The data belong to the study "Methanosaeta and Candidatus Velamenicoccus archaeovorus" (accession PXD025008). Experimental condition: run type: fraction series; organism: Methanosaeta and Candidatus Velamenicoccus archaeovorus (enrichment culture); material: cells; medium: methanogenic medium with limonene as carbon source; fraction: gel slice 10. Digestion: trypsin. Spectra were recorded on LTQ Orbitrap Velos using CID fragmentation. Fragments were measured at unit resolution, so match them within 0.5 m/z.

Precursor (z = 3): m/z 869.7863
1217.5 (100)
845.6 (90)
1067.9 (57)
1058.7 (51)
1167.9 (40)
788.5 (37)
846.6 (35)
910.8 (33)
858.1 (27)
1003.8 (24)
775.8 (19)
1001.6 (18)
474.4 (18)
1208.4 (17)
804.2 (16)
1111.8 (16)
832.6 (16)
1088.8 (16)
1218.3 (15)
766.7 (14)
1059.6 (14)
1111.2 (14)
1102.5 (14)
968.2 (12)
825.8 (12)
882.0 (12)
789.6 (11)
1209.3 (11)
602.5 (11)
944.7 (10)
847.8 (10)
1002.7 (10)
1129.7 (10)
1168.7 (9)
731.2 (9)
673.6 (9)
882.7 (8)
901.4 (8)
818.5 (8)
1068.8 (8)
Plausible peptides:
#1 KIYQIDDLVGMTTAGGVGDAQSLVR - 99%
Mods: none | Calculated monoisotopic mass: 2606.3374 Da | Mass error: -0.1 ppm | Intensity explained: 80% | Backbone bonds with an ion: 12 of 24 | Precursor neutral mass: 2606.337 Da
Fragment matches:
| m/z | ion |
|---|---|
| 474.4 | y4 |
| 602.5 | y5 |
| 673.6 | y6 |
| 766.7 | b14-H2O(2+) |
| 775.8 | b14(2+) |
| 788.5 | y7 |
| 789.6 | y7 isotope |
| 804.2 | b15(2+) |
| 832.6 | b16(2+) |
| 845.6 | y8 |
| 846.6 | y8 isotope |
| 882.0 | b17(2+) |
| 910.8 | b18(2+) |
| 944.7 | y9 |
| 968.2 | b19(2+) |
| 1001.6 | y10 |
| 1002.7 | y10 isotope |
| 1003.8 | b20(2+) |
| 1058.7 | y11 |
| 1059.6 | y11 isotope |
| 1067.9 | b21(2+) |
| 1111.2 | b22(2+) |
| 1129.7 | y12 |
| 1167.9 | b23(2+) |
| 1208.4 | b24-H2O(2+) |
| 1217.5 | b24(2+) |